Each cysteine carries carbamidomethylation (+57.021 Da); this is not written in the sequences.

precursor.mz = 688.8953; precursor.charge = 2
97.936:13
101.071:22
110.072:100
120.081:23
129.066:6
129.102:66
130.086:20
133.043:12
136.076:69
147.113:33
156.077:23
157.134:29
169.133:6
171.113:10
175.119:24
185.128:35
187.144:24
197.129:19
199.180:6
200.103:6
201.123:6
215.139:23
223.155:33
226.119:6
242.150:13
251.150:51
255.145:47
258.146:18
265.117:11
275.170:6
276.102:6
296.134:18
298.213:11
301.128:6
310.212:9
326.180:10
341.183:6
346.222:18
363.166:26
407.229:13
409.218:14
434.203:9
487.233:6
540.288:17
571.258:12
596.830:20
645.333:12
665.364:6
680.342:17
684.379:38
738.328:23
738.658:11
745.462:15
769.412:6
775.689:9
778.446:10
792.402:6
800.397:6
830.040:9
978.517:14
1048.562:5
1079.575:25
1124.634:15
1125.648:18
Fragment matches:
- y1 +K, 147.113
- y2 +Q, 275.170
- y6, 778.446
- y8 +AE, 978.517
- y9 +T, 1079.575
- y9^2+, 540.288
- y10^2+ +I, 596.830
- b2 +AL, 185.128
- b3 +I, 298.213
- y1-18, 129.102
- y1-17, 130.086
- y2-17, 258.146
- a2, 157.134
- immonium Q, 101.071
- immonium F, 120.081
Rank 1: ALITAEKDFIQK - 0.99
Calculated monoisotopic mass: 1375.7711 Da; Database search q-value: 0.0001; Stretches of unproven order: A1-L2, A5-E6, K7-I10

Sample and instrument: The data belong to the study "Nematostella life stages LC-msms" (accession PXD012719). The biological source of the sample is Nematostella vectensis. Digestion of the proteins employed trypsin. Acquisition details: instrument Q Exactive, fragmentation HCD.